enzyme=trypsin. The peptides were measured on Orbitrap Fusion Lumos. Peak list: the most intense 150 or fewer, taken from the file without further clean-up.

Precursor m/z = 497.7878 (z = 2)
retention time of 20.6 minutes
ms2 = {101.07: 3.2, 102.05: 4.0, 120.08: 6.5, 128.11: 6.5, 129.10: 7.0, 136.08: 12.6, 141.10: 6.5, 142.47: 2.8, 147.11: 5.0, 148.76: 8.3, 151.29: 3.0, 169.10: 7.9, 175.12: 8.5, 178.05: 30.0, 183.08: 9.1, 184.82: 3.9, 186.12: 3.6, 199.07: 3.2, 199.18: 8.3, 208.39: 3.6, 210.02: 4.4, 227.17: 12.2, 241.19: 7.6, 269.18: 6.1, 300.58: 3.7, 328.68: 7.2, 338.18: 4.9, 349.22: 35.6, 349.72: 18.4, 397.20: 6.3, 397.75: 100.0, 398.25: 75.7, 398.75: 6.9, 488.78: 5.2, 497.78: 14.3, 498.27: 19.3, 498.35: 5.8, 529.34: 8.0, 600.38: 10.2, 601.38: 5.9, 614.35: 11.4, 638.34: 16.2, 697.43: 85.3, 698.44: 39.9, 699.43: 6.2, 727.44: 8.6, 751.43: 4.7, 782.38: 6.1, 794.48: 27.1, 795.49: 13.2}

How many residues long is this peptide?
The peptide has 9 residues.

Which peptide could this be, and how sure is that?
(ac)-SAPPALQIR
Probability correct: 99%

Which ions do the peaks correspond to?
mz,ion
397.75,y7^2
697.43,y6
398.25,y3-H2O
698.44,y6+i
349.22,y6^2
794.48,y7
349.72,y6^2+i
795.49,y7+i
600.38,y5
183.08,b2-H2O
175.12,y1
529.34,y4
169.10,internal AP
141.10,internal AP-CO
488.78,prec-H2O^2
102.05,a1
101.07,imm(Q)

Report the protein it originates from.
Vimentin-type intermediate filament-associated coiled-coil protein (VMAC, Q2NL98), residues 2 to 10.

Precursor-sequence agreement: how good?
Using the theoretical m/z of 497.7876, one obtains an error of +0.3 ppm.

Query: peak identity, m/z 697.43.
The ion y6 gives the peak at m/z 697.43; it corresponds to the last 6 residues (PALQIR), charge 1+.